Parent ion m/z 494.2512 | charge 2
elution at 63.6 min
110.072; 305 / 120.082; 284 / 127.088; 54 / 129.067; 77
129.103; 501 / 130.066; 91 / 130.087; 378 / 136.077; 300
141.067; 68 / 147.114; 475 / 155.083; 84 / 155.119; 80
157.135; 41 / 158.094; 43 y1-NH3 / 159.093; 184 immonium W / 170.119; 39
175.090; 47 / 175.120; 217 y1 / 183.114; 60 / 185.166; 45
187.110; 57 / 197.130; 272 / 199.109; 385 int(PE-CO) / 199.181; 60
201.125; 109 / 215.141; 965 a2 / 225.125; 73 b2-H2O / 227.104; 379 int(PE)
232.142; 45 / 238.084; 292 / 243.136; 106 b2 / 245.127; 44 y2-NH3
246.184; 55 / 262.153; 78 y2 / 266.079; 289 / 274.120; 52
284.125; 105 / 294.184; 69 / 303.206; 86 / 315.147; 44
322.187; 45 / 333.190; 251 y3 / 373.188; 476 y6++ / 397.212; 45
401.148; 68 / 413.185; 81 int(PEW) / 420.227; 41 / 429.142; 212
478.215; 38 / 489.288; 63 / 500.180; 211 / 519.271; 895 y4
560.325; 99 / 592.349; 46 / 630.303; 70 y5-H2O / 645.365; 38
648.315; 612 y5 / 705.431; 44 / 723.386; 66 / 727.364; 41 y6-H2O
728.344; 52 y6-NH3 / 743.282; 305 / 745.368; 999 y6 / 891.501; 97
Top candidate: ELPEWASR [99%]
PTMs: none
Molecular formula: C44H66N12O14
Calculated monoisotopic mass: 986.4821 Da
Share of listed intensity explained: 50%
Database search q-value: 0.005
Source protein: ATP-citrate synthase (A0A8R2R5N8)
Organism: Bombyx mori

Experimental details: Source organism: Bombyx mori. Sample conditions: material: whole animal; time: egg, freshly laid (white); stage: egg. Cleaved with trypsin. MS2 spectra: HCD, acquired on Orbitrap Exploris 480.